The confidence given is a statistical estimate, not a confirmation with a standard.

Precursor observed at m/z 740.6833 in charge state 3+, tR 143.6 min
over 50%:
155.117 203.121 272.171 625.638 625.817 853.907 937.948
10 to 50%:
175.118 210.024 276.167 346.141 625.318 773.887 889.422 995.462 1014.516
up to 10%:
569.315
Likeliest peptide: VMDPAC[Carbamidomethyl]GTGGFLTC[Carbamidomethyl]AIEHKR (probable, 90%)
PTMs: carbamidomethylation on C6 and carbamidomethylation on C14
Bonds covered: 8 of 19
Protein's organism: Pseudomonas putida
Stretches of unproven order: V1-M2, G7-L12, T13-I16, E17-K19
Annotation: 175.118: y1, 569.315: y4, 1014.516: y8, 773.887: y14^2, 853.907: y15^2, 889.422: y16^2, 937.948: y17^2, 625.638: y17^3, 995.462: y18^2, 346.141: b3, 203.121: a2

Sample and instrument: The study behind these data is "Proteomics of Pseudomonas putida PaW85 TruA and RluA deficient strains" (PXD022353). The sample was taken from Pseudomonas putida KT2440. The sample: strain: PaW85 (KT2440 isogenic); material: whole cells; genotype: rluA deletion; medium: M9 glucose + casamino acids; time: mid-log phase. Proteins were subjected to digestion with trypsin. MS instrument: LTQ Orbitrap XL.